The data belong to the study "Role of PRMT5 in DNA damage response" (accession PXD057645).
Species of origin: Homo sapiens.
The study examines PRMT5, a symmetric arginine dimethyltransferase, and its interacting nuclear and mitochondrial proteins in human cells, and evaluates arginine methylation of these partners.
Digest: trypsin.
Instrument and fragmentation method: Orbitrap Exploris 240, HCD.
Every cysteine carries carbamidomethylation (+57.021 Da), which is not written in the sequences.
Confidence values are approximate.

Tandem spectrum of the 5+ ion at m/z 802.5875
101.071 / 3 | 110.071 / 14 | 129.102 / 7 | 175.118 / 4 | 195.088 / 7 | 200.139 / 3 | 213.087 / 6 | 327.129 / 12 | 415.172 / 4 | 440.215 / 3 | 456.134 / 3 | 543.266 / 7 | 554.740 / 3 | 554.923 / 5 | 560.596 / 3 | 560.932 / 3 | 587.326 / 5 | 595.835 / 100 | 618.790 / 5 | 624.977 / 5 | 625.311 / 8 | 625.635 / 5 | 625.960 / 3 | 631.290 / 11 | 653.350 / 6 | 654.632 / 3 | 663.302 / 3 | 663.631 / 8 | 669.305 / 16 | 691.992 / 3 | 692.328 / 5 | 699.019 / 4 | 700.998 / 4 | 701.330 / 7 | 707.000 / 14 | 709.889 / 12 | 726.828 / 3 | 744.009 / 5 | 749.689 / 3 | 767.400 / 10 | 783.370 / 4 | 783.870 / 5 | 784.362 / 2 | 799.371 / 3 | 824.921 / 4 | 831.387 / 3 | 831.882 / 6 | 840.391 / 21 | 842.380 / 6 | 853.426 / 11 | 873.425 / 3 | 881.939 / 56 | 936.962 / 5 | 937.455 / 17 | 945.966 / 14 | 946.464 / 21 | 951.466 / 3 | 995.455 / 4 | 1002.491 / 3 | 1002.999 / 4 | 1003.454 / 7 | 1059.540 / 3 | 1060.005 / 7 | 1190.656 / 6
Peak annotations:
- y1+ +R, 175.118
- y10+, 1190.656
- y10++, 595.835
- y11++ +D, 653.350
- y12++ +L, 709.889
- y13++ +D, 767.400
- y14++ +D, 824.921
- y15++ +G, 853.426
- y16++ +G, 881.939
- y17++ +Q, 945.966
- y19++ +NL, 1059.540
- b2+ +HG, 195.088
- b4+ +GY, 415.172
- b5+ +K, 543.266
- b8+ +PSD, 842.380
- b10++ +EH, 554.740
- b11++ +K, 618.790
- b13++ +TD, 726.828
- b14++ +L, 783.370
- b15++ +N, 840.391
- b15+++, 560.596
- b17+++ +PD, 631.290
- b18++ +N, 1003.454
- b19++ +L, 1060.005
- b19+++, 707.000
- b20+++ +Q, 749.689
- y5-NH3+, 587.326
- y16-NH3++, 873.425
- y17-H2O++, 936.962
- y17-NH3++, 937.455
- b15-H2O++, 831.387
- b15-NH3++, 831.882
- internal PD, 213.087
- internal NPD, 327.129
- internal DLNP, 440.215
- imm Q, 101.071
- imm H, 110.071
- b15+++ iso1, 560.932
- b14++ iso1, 783.870
- y17++ iso1, 946.464
Best candidate: HGGYKPSDEHKTDLNPDNLQGGDDLDPNYVLSSRVR
Reliability: near certain, 99%
Modified residues: none; Error: +0.3 ppm; Explained intensity: 79%; Cleavages seen: 20 of 35; Order not fixed by the main ion series: H1-G2, G3-Y4, P6-D8, E9-H10, T12-D13, P16-D17, P27-V35